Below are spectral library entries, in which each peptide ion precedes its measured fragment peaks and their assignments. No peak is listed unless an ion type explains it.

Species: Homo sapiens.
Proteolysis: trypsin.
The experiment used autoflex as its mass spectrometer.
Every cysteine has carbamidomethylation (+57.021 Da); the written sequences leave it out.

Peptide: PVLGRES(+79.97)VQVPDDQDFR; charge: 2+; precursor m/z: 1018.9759
322.186/11 = y2
565.271/9 = y4
652.371/4 = b6
680.301/5 = y5
721.402/7 = b7-H3PO4
820.466/5 = b8-H3PO4
892.375/32 = y7
918.447/7 = b8
969.981/100 = prec-H3PO4++
970.451/3 = y16++
991.441/5 = y8
1009.963/5 = prec-H2O++
1010.451/6 = prec-NH3++
1046.498/4 = b9
1119.498/7 = y9
1145.566/10 = b10
1416.621/5 = y12-H3PO4
Match probability: 99%

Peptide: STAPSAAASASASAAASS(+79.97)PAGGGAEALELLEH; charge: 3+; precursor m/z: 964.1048
242.115/9 = b3-H2O
398.202/26 = y3
511.286/17 = y4
515.244/12 = b6
568.269/26 = b7-H2O
586.278/29 = b7
598.295/13 = y12++
640.327/36 = y5
657.315/37 = b8
682.342/100 = y14++
716.860/22 = y15-H3PO4++
726.341/11 = b9-H2O
744.349/21 = b9
753.410/28 = y6
760.373/9 = y16-H3PO4++
765.849/15 = y15++
797.377/15 = b10-H2O
809.359/40 = y16++
815.388/30 = b10
824.449/28 = y7
844.873/34 = y17++
880.394/16 = y18++
902.417/10 = b11
915.917/10 = y19++
931.447/28 = prec-H3PO4+++
953.488/22 = y8
955.443/13 = b12-H2O
959.433/15 = y20++
973.451/19 = b12
1024.523/16 = y9
1038.463/12 = y22++
1073.990/10 = y23++
1081.552/15 = y10
1117.502/27 = y24++
1131.533/22 = b14
1138.574/17 = y11
1153.018/10 = y25++
1184.546/8 = b15-H2O
1195.598/24 = y12
1273.614/9 = b16
Match probability: 95%